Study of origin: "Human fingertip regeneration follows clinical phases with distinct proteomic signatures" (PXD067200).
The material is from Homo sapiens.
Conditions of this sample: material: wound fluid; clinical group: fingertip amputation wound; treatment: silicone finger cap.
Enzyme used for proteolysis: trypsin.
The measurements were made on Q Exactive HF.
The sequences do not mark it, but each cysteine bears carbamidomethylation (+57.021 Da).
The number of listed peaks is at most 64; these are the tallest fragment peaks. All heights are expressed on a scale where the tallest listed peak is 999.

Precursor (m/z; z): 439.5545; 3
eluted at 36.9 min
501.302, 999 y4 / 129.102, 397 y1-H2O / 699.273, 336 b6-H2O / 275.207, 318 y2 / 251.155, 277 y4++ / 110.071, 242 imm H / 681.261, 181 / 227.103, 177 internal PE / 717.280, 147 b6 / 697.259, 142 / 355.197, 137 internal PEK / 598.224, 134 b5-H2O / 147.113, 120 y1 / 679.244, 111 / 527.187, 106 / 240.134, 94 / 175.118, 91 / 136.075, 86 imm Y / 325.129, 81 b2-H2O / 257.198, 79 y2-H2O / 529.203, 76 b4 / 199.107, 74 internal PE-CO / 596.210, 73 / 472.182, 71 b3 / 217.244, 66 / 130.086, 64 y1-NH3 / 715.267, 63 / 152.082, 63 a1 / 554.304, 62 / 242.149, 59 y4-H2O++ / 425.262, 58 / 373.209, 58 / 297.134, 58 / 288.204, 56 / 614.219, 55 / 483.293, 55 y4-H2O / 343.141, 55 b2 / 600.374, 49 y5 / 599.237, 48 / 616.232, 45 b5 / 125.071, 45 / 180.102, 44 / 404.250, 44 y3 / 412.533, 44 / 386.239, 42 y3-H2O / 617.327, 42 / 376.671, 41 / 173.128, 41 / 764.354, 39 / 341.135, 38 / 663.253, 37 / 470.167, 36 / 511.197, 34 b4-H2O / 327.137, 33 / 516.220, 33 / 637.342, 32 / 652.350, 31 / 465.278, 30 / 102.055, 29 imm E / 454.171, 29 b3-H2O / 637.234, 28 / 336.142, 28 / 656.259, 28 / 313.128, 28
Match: [+42.0106]-HYEGSTVPEKK, 90%
PTMs: acetylation on the N-terminus
Chemical formula: C58H89N15O20
Calculated mass: 1315.6408 Da
Error: +0.6 ppm
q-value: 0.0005
Protein match: Haptoglobin (HP, P00738)
Organism: Homo sapiens
Order not shown by the fragments: H1-Y2